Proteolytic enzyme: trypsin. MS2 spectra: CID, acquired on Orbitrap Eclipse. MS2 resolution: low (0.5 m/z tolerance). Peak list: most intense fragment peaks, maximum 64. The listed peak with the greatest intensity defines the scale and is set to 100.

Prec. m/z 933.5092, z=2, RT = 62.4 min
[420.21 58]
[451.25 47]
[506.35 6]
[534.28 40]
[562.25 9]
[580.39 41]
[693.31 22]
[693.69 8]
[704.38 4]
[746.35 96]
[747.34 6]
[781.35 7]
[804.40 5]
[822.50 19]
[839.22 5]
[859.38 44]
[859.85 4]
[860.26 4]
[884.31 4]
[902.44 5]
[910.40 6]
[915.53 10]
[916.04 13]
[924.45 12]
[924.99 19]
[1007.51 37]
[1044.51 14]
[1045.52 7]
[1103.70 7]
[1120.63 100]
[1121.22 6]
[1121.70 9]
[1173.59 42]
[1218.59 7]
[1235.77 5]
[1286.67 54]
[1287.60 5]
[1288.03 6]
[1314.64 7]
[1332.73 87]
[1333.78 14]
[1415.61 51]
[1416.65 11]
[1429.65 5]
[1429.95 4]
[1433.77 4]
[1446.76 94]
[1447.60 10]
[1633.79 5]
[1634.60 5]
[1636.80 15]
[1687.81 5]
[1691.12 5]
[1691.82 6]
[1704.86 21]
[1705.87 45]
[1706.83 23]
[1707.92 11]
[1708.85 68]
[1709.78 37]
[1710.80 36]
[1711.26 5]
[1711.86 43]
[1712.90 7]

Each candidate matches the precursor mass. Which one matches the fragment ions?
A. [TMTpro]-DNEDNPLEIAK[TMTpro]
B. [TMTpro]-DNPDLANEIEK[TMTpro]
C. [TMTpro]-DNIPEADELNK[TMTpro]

B.

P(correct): 0.99
What each peak is: 420.21 = b1 | 451.25 = y1 | 506.35 = a2 | 534.28 = b2 | 562.25 = y2-H2O | 580.39 = y2 | 693.31 = y3 | 746.35 = b4 | 747.34 = b4 13C | 804.40 = y4-H2O | 822.50 = y4 | 859.38 = b5 | 902.44 = a6 | 924.45 = precursor-H2O++ | 1007.51 = y6 | 1044.51 = b7 | 1045.52 = b7 13C | 1103.70 = y7-NH3 | 1120.63 = y7 | 1173.59 = b8 | 1218.59 = y8-NH3 | 1235.77 = y8 | 1286.67 = b9 | 1287.60 = b9 13C | 1314.64 = y9-H2O | 1332.73 = y9 | 1333.78 = y9 13C | 1415.61 = b10 | 1416.65 = b10 13C | 1429.65 = y10-NH3 | 1446.76 = y10 | 1447.60 = y10 13C